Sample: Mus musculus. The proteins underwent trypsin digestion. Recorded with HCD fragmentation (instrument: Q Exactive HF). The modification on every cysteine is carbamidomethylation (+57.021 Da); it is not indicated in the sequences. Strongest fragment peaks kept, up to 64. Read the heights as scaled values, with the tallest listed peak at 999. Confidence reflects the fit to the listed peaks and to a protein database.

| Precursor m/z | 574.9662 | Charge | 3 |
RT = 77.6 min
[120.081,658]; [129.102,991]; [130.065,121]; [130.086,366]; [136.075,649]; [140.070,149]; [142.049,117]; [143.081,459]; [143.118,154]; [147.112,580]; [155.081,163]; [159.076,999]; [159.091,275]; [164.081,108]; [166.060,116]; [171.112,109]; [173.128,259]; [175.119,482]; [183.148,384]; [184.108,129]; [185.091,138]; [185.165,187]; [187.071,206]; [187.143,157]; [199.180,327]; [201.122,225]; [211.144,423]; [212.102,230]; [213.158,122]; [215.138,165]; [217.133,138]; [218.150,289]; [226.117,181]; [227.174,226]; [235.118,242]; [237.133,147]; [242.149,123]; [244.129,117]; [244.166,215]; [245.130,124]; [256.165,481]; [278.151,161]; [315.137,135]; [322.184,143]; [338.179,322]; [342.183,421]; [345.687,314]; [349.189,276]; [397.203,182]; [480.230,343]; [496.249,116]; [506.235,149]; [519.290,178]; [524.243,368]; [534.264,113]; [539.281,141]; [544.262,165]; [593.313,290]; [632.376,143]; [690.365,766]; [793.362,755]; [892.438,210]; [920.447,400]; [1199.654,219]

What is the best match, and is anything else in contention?
N[Deamidated]ATVHPGLELPLMMAK [near certain]

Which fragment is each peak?
129.102 = y1-H2O; 130.086 = y1-NH3; 147.112 = y1; 159.076 = a2; 187.071 = b2; 201.122 = y2-NH3; 218.150 = y2; 338.179 = internal TVH; 342.183 = internal PLM; 345.687 = y6(2+); 349.189 = y3; 480.230 = y4; 496.249 = a5; 506.235 = b5-H2O; 524.243 = b5; 544.262 = internal PLMMA; 593.313 = y5; 690.365 = y6; 920.447 = b9; 1199.654 = y11